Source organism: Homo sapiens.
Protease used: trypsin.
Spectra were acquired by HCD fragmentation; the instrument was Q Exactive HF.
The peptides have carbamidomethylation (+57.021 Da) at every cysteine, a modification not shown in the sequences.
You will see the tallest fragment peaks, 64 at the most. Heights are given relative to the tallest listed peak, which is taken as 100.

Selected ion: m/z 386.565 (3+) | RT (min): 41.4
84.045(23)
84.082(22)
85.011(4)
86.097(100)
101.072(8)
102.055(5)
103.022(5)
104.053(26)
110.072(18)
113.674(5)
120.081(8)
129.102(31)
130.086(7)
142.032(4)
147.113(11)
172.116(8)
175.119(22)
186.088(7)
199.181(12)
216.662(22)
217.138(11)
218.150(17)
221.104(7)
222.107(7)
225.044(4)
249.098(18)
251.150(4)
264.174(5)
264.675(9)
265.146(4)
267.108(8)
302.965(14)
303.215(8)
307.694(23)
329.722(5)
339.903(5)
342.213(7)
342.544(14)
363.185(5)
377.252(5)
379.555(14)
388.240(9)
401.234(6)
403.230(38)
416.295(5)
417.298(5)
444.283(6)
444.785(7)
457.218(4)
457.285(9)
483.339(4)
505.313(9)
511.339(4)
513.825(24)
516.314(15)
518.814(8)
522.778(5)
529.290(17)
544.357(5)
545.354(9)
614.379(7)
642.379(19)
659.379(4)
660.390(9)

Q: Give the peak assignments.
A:
ion	m/z
y1	147.113
y2	218.150
y4	403.230
y5	516.314
y8(2+)	457.285
y9(2+)	513.825
b3	401.234
b4	529.290
b4(2+)	265.146
b5	642.379
y1-18	129.102
y1-17	130.086
y9-17(2+)	505.313
a2	217.138
a5	614.379
int GQ	186.088
int LRQI	511.339
immonium Q-17	84.045
immonium K-17	84.082
immonium L/I	86.097
immonium Q	101.072
immonium M	104.053

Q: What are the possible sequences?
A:
  MLRQIIGQAK: 99%

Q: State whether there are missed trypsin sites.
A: 1 missed: after R3.

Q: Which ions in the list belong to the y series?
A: y1, y2, y4, y5, y8 and y9.

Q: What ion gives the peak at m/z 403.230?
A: m/z 403.230 is y4: the last 4 residues (GQAK), charge 1+.